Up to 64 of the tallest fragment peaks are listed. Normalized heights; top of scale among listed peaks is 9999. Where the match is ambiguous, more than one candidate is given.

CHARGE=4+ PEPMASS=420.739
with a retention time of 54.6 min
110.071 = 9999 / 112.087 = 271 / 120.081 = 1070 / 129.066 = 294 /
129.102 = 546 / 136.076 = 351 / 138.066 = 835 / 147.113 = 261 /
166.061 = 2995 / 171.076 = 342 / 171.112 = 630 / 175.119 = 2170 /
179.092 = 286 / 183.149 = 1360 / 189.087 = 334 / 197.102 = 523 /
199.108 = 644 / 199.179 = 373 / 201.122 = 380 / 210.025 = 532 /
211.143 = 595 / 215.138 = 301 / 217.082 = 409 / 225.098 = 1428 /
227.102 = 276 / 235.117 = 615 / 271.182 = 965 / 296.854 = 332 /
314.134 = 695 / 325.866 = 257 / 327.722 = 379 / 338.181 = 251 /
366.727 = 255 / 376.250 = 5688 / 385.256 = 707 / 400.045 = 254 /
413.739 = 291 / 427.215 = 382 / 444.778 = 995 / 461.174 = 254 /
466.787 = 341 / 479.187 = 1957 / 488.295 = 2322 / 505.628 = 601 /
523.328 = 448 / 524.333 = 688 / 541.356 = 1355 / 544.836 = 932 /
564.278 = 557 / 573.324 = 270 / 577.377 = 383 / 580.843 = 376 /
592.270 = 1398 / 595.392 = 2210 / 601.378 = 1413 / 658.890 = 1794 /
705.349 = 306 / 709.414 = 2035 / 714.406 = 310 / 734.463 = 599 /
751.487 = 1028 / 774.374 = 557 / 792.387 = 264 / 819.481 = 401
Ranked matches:
  (fo)-HPTDLLSHPLPLRR: 0.70
  HPT(fo)DLLSHPLPLRR: 0.15
  something else: 0.15
Too few site-determining ions to place the modification firmly.
Species: Mus musculus
Observed mass: 1678.927 Da
Fragment annotation (best match): 110.071 is immonium H | 376.250 is y6++ | 166.061 is b1+ | 488.295 is y8++ | 175.119 is y1+ | 709.414 is y12++ | 479.187 is b4+ | 658.890 is y11++ | 225.098 is internal SH | 601.378 is y10++ | 592.270 is b5+ | 183.149 is internal PL-CO | 541.356 is y4+ | 751.487 is y6+ | 444.778 is y7++ | 271.182 is y4++ | 544.836 is y9++ | 138.066 is a1+ | 314.134 is internal PTD | 524.333 is y4-NH3+ | 199.108 is internal PT | 171.112 is internal PT-CO | 235.117 is a2+ | 505.628 is y13+++ | 734.463 is y6-NH3+ | 211.143 is internal PL | 564.278 is a5+ | 774.374 is b7-H2O+ | 197.102 is internal SH-CO | 217.082 is internal TD | 577.377 is internal PLPLR | 427.215 is internal PTDL | 201.122 is internal LS | 327.722 is y5++ | 189.087 is internal TD-CO | 296.854 is y7+++ | 705.349 is b6+ | 112.087 is immonium R-NH3 | 792.387 is b7+ | 325.866 is y8+++ | 461.174 is b4-H2O+ | 338.181 is internal LSH

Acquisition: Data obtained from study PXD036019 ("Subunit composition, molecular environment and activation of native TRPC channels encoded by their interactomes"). Species in the dataset: Mus musculus and Rattus norvegicus. Sample details: material: brain plasma membrane-enriched fraction; genotype: TRPC1 knockout; treatment: affinity purification with anti-TRPC1 antibodies (1A+1B); extract: solubilised in ComplexioLyte CL-91. The protease used was trypsin.